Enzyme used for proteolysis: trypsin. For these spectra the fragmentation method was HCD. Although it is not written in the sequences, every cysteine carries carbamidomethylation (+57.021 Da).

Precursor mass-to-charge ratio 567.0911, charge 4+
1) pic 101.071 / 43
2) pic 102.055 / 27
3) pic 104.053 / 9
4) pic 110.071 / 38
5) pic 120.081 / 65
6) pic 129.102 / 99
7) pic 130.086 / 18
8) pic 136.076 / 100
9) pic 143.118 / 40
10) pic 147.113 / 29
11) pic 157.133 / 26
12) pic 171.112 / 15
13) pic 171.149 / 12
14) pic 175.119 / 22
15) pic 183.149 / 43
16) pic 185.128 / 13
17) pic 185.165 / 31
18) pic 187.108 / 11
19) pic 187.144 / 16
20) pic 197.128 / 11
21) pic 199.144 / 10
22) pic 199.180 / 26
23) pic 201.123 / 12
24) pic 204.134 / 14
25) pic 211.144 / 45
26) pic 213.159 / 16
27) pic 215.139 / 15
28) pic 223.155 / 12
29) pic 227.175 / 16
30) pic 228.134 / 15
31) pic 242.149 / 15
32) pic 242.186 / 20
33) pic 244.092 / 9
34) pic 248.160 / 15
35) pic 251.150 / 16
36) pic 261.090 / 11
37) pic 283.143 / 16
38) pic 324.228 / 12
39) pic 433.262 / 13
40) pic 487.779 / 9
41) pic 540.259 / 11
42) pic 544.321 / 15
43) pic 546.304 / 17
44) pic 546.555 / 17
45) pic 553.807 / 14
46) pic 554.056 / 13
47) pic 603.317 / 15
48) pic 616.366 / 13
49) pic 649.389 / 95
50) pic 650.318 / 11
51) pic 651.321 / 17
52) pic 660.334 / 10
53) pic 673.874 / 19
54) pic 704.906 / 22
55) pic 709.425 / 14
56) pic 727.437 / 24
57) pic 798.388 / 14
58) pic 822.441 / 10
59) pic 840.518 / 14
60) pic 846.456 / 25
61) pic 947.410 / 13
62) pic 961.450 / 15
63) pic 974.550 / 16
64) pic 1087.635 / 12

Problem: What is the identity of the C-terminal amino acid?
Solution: Lysine, written K.

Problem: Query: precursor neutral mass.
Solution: It comes to 2264.335 Da, via (m/z − 1.00728) × 4.

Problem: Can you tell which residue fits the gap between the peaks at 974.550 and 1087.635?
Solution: Delta = 113.085; match: leucine or isoleucine (L/I) (residue mass 113.084).

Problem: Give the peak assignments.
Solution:
147.113	y1
248.160	y2
616.366	y6
846.456	y8
974.550	y9
487.779	y9(2+)
1087.635	y10
544.321	y10(2+)
649.389	y12(2+)
433.262	y12(3+)
242.186	b2
727.437	b7
840.518	b8
129.102	y1-H2O
130.086	y1-NH3
704.906	y13-NH3(2+)
324.228	b3-NH3
709.425	b7-H2O
101.071	imm. Q
102.055	imm. E

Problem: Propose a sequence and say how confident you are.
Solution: IKVIEGSLQPIIKTEGPTLTK
Assignment confidence: near certain, 99%
Also possible: none

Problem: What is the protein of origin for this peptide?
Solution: Periostin (POSTN, Q15063), residues 682 to 702.

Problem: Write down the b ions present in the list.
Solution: b2, b7 and b8.